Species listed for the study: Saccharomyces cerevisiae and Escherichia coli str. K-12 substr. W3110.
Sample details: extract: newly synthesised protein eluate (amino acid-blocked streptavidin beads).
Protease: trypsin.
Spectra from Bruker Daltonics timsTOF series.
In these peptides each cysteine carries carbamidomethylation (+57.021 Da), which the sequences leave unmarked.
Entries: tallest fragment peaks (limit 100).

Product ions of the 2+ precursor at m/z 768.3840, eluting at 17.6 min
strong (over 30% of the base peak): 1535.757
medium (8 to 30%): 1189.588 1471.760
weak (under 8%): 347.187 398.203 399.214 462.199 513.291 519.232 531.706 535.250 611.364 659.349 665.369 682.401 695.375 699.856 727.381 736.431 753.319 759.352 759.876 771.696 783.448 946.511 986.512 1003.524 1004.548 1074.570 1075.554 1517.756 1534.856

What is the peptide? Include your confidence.
M[+15.9949]AKDAGYTAVISHR (prob. 99%)

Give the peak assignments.
1535.757 (precursor); 1189.588 (y(11)); 783.448 (y(7)); 759.876 (precursor-17(2+)); 659.349 (y(12)(2+)); 1003.524 (y(9)); 1074.570 (y(10)); 462.199 (b(4)); 611.364 (y(5)); 399.214 (y(3)); 946.511 (y(8)); 398.203 (b(4)-64); 682.401 (y(6)); 753.319 (b(7)); 986.512 (y(9)-17); 665.369 (y(6)-17)

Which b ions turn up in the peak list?
b4 and b7.

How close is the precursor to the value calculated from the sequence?
Since the calculated m/z is 768.3854, the error works out to -1.8 ppm.

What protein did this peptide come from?
Enolase (eno, P0A6Q1, Escherichia coli), residues 358 to 371.